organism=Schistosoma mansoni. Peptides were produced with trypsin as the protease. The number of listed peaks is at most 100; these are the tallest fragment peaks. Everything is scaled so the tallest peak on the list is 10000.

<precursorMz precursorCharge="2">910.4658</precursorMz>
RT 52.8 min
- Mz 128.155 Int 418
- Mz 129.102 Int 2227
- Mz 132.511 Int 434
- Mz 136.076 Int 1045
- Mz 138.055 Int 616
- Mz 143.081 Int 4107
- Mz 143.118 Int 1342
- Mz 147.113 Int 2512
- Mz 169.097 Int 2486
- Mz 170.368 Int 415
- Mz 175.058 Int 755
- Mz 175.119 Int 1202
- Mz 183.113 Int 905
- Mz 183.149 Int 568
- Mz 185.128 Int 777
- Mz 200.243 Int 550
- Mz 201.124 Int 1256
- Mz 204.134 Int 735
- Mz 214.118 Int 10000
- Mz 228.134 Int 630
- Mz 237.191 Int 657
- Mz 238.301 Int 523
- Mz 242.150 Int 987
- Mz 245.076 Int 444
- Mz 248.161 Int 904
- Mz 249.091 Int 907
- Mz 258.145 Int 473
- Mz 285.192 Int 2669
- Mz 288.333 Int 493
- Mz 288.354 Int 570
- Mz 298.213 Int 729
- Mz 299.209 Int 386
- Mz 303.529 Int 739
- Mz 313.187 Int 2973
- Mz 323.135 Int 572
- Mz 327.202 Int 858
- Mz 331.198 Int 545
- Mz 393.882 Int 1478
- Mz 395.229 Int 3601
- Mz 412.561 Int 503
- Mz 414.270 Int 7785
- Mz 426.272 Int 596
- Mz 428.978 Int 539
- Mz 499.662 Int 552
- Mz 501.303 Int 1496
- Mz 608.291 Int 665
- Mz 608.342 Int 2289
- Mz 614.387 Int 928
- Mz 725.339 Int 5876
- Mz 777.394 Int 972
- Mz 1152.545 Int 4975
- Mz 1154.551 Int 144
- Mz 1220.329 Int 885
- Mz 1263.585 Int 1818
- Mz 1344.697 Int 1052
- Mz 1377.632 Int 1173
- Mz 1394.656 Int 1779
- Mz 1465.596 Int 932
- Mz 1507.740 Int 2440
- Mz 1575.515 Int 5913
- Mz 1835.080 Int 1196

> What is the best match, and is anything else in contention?
AAAVLNQSDDNLNVFTK (very strong)

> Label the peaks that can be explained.
y1-H2O = 129.102 | b2 = 143.081 | y1 = 147.113 | b3 = 214.118 | int AAV = 242.150 | y2 = 248.161 | a4 = 285.192 | b4 = 313.187 | int VLN = 327.202 | y3 = 395.229 | b5 = 426.272 | y5 = 608.342 | y10 = 1152.545 | y11-NH3 = 1263.585 | y12-NH3 = 1377.632 | y12 = 1394.656 | y13 = 1507.740

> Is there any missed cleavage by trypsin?
It has none.

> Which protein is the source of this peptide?
Putative nuclear pore complex protein nup155 (A0A3Q0KSJ9), residues 457 to 473.

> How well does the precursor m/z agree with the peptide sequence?
Taking 910.4629 as the calculated m/z, the error equals +3.2 ppm.